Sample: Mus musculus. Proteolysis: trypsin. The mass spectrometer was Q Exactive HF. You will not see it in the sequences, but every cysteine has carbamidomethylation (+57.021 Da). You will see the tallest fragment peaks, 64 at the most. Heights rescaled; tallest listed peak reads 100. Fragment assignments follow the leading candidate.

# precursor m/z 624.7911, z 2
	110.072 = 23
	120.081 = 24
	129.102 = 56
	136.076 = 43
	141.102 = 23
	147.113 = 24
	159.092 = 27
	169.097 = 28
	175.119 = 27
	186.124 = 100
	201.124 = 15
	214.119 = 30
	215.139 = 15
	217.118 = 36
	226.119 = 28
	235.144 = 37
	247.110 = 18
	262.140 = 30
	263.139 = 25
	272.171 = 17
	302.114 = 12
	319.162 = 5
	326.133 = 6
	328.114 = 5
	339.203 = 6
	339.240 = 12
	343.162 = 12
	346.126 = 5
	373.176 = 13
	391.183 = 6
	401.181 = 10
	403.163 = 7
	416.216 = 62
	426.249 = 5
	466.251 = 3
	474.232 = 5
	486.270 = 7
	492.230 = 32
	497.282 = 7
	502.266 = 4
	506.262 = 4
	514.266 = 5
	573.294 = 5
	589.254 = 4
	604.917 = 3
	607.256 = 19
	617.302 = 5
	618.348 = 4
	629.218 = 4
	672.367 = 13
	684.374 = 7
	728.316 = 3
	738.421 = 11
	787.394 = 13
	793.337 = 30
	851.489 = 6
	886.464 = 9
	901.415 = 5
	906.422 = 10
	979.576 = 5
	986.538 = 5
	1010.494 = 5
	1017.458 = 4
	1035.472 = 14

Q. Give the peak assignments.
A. 147.113 y(1) | 262.140 y(2) | 391.183 y(3) | 492.230 y(4) | 607.256 y(5) | 793.337 y(6) | 906.422 y(7) | 1035.472 y(8) | 214.119 b(2) | 343.162 b(3) | 129.102 y(1)-H2O | 373.176 y(3)-H2O | 1017.458 y(8)-H2O | 326.133 b(3)-NH3 | 186.124 a(2) | 328.114 int(DTE-H2O) | 346.126 int(DTE) | 403.163 int(WDT) | 159.092 imm(W)

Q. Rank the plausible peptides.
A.
#1 NVEIWDTEDK [99%]

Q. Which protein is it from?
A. Myosin light chain kinase, smooth muscle (Mylk, Q6PDN3), residues 1389 to 1398.

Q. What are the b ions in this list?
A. b2 and b3.